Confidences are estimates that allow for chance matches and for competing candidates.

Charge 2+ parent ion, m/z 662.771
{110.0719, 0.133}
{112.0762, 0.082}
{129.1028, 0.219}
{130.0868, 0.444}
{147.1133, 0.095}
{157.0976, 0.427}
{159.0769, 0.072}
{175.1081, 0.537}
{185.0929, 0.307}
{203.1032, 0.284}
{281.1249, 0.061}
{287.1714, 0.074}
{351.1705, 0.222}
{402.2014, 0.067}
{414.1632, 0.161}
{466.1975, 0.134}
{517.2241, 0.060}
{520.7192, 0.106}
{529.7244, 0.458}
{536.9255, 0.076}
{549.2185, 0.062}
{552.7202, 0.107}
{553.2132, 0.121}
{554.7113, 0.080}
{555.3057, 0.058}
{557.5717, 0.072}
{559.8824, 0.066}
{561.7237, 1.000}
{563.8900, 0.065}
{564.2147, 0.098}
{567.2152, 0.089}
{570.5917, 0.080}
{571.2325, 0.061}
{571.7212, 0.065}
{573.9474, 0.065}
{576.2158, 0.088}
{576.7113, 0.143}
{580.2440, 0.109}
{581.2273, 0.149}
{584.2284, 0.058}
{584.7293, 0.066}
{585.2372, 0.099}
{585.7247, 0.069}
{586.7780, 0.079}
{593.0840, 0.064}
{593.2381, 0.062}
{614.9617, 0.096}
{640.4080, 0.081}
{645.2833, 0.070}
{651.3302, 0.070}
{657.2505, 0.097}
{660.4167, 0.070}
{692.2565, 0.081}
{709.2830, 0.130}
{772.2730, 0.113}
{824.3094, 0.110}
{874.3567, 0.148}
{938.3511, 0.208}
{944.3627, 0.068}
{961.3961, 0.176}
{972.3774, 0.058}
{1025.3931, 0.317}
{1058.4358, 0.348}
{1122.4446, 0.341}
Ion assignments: 147.11 y1 +K, 351.17 y3 +GM[Oxidation], 466.20 y4 +D, 581.23 y5 +D, 709.28 y6 +Q, 824.31 y7 +D, 938.35 y8 +N, 1025.39 y9 +S, 1122.44 y10 +P, 561.72 y10(2+), 203.10 b2 +TT, 129.10 y1-H2O, 130.09 y1-NH3, 287.17 y3-CH4SO, 402.20 y4-CH4SO, 517.22 y5-CH4SO, 645.28 y6-CH4SO, 692.26 y6-NH3, 874.36 y8-CH4SO, 1058.44 y10-CH4SO, 529.72 y10-CH4SO(2+), 552.72 y10-H2O(2+), 553.21 y10-NH3(2+), 185.09 b2-H2O, 175.11 a2, 414.16 int. PSND, 657.25 int. PSNDQD
First choice: TTPSNDQDDGM[Oxidation]K (confidence 99%)
Mods: oxidation on M11
Elemental formula: C50H81N15O25S
Monoisotopic mass: 1323.5249 Da
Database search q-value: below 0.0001
Precursor neutral mass: 1323.527 Da
Residues the ladder does not order: G10-M11

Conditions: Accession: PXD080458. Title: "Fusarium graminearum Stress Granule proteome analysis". Species of origin: Fusarium graminearum. The sample: extract: stress granule-enriched fraction. The protease used was trypsin. The instrument was Q Exactive.